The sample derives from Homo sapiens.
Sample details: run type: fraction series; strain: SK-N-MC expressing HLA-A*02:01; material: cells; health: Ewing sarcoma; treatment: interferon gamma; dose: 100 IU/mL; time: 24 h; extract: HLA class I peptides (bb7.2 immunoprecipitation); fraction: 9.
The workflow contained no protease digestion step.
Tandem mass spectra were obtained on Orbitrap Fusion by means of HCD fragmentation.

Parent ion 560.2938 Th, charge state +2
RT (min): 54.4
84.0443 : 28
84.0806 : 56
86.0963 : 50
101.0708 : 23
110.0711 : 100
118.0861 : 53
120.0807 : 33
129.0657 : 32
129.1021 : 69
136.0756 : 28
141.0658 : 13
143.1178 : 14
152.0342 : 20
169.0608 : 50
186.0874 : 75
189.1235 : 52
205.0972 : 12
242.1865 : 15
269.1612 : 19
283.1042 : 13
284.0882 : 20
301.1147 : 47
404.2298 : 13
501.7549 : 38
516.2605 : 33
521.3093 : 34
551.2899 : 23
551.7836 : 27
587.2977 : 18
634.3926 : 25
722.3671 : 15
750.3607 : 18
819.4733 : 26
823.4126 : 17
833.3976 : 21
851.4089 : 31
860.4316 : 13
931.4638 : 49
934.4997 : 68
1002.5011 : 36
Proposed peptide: GQDGQLKGFAV
Confidence: high, 99%
Mods: none | Molecular formula: C49H78N14O16 | Mass error: +0.9 ppm | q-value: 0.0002 | Organism: Homo sapiens | Neutral mass: 1118.573 Da | Order not shown by the fragments: G1-Q2, G4-Q5, K7-F9
Fragment annotation: 186.0874 b2; 934.4997 y9; 84.0806 immonium K-NH3; 118.0861 y1; 189.1235 y2; 86.0963 immonium L/I; 169.0608 b2-NH3; 931.4638 b9; 301.1147 b3; 501.7549 b10++; 1002.5011 b10; 521.3093 y5; 120.0807 immonium F; 84.0443 immonium Q-NH3; 551.7836 precursor-NH3++; 819.4733 y8; 634.3926 y6; 101.0708 immonium Q; 551.2899 precursor-H2O++; 284.0882 b3-NH3; 242.1865 internal LK; 283.1042 b3-H2O; 404.2298 internal KGFA; 205.0972 internal GF
Looks chimeric with: RMIDAYTHL (2+, m/z 560.28): 269.1612 y2; 516.2605 b4; 587.2977 b5; 750.3607 b6; 851.4089 b7